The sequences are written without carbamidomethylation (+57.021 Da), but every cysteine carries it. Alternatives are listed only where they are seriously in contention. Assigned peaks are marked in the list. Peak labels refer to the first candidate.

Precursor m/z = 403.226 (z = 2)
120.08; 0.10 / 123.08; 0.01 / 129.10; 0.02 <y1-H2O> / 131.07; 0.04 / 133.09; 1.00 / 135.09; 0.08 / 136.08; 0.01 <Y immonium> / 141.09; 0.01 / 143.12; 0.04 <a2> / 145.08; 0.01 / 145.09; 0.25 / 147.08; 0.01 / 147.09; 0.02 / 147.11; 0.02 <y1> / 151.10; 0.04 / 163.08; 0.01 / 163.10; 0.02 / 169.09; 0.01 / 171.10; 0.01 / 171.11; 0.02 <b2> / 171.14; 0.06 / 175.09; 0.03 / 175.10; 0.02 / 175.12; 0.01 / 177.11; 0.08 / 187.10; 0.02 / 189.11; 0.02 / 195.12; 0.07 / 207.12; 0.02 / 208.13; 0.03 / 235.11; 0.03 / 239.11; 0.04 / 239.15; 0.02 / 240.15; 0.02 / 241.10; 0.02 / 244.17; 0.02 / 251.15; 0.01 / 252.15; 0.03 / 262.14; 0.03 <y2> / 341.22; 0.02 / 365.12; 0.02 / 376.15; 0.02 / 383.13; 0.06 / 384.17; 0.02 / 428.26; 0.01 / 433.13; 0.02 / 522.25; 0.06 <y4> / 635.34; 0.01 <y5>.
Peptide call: GLLPYDK
Estimated probability: 0.90
Elemental formula: C38H60N8O11; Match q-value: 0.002; Species: Homo sapiens; Observed mass: 804.437 Da; Order not fixed by the main ion series: G1-L2, P4-Y5

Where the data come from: Source organism: Homo sapiens. Conditions of this sample: strain: SMS-CTR; material: rhabdomyosarcoma cell line; genotype: HRAS Q61K mutant; extract: multiplexed kinase inhibitor bead enrichment. Digestion was done with trypsin. Measured on Q Exactive HF (HCD).